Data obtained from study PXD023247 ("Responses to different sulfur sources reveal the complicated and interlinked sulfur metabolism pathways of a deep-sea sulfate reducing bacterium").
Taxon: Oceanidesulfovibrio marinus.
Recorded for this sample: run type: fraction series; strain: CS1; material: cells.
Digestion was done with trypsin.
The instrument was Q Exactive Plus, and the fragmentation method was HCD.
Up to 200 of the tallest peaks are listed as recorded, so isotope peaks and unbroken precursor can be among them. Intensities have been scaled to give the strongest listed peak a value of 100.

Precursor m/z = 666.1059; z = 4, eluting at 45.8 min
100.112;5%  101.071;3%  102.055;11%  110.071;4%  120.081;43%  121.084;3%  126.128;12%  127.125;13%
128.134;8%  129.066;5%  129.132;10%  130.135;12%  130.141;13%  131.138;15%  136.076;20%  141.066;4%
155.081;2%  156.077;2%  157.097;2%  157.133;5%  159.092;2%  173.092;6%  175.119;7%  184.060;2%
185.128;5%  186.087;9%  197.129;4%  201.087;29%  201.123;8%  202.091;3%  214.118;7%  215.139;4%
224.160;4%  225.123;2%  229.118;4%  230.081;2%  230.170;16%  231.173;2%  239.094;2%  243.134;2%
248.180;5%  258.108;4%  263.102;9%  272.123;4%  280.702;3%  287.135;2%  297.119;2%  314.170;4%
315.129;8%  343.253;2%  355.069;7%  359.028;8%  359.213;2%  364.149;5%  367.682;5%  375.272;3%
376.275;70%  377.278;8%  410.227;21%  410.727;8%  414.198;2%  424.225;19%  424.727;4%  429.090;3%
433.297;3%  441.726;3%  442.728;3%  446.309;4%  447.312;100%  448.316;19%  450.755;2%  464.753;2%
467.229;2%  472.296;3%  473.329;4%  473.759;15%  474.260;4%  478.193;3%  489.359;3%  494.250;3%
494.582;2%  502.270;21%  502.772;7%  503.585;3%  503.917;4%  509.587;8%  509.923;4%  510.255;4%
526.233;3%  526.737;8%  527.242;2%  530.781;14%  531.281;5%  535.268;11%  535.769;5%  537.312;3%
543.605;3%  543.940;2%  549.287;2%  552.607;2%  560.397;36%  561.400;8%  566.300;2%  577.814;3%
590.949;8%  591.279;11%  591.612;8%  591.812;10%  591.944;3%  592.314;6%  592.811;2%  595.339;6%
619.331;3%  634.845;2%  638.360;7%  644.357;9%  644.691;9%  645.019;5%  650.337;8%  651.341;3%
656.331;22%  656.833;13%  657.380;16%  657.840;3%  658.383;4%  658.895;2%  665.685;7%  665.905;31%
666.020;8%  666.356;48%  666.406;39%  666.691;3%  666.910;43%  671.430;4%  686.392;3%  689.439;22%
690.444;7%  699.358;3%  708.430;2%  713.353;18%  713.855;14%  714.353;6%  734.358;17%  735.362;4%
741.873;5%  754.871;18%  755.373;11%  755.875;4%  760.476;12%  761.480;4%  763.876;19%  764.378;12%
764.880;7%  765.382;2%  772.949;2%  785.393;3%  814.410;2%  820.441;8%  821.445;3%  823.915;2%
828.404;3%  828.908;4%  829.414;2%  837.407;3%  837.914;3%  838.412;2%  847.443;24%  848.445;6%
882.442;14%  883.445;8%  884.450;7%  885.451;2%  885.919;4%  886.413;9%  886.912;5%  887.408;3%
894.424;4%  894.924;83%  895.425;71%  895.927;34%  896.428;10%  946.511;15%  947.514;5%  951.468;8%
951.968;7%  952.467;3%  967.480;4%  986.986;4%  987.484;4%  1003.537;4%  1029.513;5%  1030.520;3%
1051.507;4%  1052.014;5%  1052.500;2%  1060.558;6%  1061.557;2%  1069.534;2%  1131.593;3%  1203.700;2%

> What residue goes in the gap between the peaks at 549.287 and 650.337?
Gap of 101.050 observed, consistent with residue mass 101.048 for threonine (T).

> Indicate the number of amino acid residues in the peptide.
A total of 20 residues.

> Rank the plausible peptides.
[+229.1629]-SMTTPHGQLENTFDIAELAK[+229.1629]
Match confidence: 99%
Alternative assignments: nothing close

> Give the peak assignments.
mz,ion
101.071,imm Q
102.055,imm E
110.071,imm H
120.081,imm F
121.084,imm F isotope
126.128,reporter ion
127.125,reporter ion
128.134,reporter ion
129.132,reporter ion
130.135,reporter ion
130.141,reporter ion
131.138,reporter ion
157.133,int. IA-CO
173.092,int. AE-CO
185.128,int. IA
186.087,int. GQ
201.087,int. AE
201.123,int. DI-CO
202.091,int. AE isotope
215.139,int. LE-CO
224.160,y2++
225.123,int. LE-H2O
229.118,int. DI
230.170,tag ion
231.173,tag ion isotope
243.134,int. LE
263.102,int. FD
280.702,y3++
314.170,int. IAE
364.149,int. TFD
376.275,y1
377.278,y1 isotope
442.728,b6++
447.312,y2
448.316,y2 isotope
478.193,int. NTFD
535.268,b8++
535.769,b8++ isotope
549.287,b3
560.397,y3
561.400,y3 isotope
591.812,b9++
592.314,b9++ isotope
592.811,b9++ 2nd isotope
650.337,b4
651.341,b4 isotope
656.331,b10++
656.833,b10++ isotope
671.430,y4-H2O
689.439,y4
690.444,y4 isotope
713.353,b11++
713.855,b11++ isotope
714.353,b11++ 2nd isotope
754.871,b12-H2O++
755.373,b12-H2O++ isotope
755.875,b12-H2O++ 2nd isotope
760.476,y5
761.480,y5 isotope
763.876,b12++
764.378,b12++ isotope
764.880,b12++ 2nd isotope
765.382,b12++ 3rd isotope
828.404,b13-H2O++
828.908,b13-H2O++ isotope
829.414,b13-H2O++ 2nd isotope
837.407,b13++
837.914,b13++ isotope
838.412,b13++ 2nd isotope
885.919,b14-H2O++
886.413,b14-NH3++
886.912,b14-NH3++ isotope
887.408,b14-NH3++ 2nd isotope
894.924,b14++
895.425,b14++ isotope
895.927,b14++ 2nd isotope
896.428,b14++ 3rd isotope
951.468,b15++
951.968,b15++ isotope
952.467,b15++ 2nd isotope
986.986,b16++
987.484,b16++ isotope
1051.507,b17++
1052.014,b17++ isotope
1069.534,b8